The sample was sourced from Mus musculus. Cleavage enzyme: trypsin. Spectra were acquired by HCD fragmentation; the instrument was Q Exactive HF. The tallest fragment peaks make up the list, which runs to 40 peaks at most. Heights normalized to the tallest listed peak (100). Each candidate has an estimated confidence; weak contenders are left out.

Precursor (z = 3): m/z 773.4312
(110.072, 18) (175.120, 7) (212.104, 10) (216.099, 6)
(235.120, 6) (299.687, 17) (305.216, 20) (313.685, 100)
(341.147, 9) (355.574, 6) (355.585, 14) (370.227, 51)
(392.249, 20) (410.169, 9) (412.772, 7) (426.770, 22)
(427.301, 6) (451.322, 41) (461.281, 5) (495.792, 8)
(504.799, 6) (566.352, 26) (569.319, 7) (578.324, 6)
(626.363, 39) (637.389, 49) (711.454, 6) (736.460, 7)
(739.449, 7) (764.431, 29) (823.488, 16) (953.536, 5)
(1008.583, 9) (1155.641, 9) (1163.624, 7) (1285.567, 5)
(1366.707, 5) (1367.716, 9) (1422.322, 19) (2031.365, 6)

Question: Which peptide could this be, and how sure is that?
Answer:
1. (tmtpro)-SPHLLSSEPNESVADK(tmtpro), very likely, 90%

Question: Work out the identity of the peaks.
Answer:
- immonium H, 110.07
- internal PN, 212.10
- internal PH, 235.12
- intact tag, 305.22
- b3^2+, 313.69
- internal EPN, 341.15
- b4^2+, 370.23
- b1, 392.25
- b5^2+, 426.77
- y1, 451.32
- b6-H2O^2+, 461.28
- b7-H2O^2+, 504.80
- y2, 566.35
- b8-H2O^2+, 569.32
- b8^2+, 578.32
- b3, 626.36
- y3, 637.39
- a4, 711.45
- y4, 736.46
- b4, 739.45
- y5, 823.49
- b7-H2O, 1008.58
- b8, 1155.64
- y8, 1163.62

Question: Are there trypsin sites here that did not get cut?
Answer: None present.

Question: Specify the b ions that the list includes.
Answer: b1, b3, b4, b5 and b8.

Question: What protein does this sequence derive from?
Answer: Interferon-gamma-inducible GTPase 10 (Gm12250, Q0GUM3), residues 345 to 360.